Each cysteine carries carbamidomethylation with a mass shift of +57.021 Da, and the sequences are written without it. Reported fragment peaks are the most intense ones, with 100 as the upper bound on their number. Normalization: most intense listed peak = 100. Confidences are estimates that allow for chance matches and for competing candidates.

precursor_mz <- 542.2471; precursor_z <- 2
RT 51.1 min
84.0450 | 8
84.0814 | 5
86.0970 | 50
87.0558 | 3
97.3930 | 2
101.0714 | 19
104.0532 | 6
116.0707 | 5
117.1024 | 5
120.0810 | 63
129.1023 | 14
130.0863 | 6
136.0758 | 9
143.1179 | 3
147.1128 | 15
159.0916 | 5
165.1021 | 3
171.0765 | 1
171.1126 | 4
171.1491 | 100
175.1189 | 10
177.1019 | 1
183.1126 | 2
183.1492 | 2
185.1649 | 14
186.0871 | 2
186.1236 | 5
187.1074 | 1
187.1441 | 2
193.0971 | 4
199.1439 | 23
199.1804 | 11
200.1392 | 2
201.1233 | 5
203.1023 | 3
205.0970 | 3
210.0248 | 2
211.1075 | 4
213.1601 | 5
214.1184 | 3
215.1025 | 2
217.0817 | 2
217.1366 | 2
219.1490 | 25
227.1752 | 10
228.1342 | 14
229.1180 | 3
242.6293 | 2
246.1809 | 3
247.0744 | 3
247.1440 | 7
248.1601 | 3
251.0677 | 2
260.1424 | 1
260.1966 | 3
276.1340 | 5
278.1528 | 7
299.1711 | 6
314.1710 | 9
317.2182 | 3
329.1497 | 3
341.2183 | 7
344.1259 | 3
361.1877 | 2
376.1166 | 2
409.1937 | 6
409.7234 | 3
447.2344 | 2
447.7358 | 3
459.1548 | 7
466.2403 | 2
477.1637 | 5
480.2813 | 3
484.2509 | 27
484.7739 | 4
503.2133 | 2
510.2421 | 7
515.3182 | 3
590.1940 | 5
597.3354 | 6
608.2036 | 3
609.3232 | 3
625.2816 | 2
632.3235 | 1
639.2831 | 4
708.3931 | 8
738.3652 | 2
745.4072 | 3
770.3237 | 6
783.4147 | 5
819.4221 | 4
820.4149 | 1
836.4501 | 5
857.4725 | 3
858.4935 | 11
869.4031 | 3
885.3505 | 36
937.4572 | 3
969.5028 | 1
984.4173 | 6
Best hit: VVDMETMMK [almost certain]
Formula: C44H78N10O15S3 | Monoisotopic mass: 1082.4810 Da | Mass error: -1.3 ppm | Precursor neutral mass: 1082.480 Da | Order taken from the database: none
Marked peaks:
mz,ion
84.0450,immonium E-H2O
84.0814,immonium K-NH3
104.0532,immonium M
129.1023,y1-H2O
130.0863,y1-NH3
147.1128,y1
171.1491,a2
199.1439,b2
260.1424,y2-H2O
278.1528,y2
314.1710,b3
376.1166,int DME
409.1937,y3
477.1637,int DMET
510.2421,y4
639.2831,y5
770.3237,y6
885.3505,y7
984.4173,y8
Probable co-eluting peptide: VFQVEYAVK (2+), giving y2 246.1809, b2 247.1440, y3 317.2182, y4 480.2813, y5 609.3232, y6 708.3931, y7 836.4501

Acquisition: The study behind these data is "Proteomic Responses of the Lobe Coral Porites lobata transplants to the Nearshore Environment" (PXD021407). Biological source: Porites lobata. Recorded for this sample: material: coral fragment; extract: host S9 post-mitochondrial protein fraction, tryptic digest. Cleavage enzyme: trypsin. Measured on Q Exactive (HCD).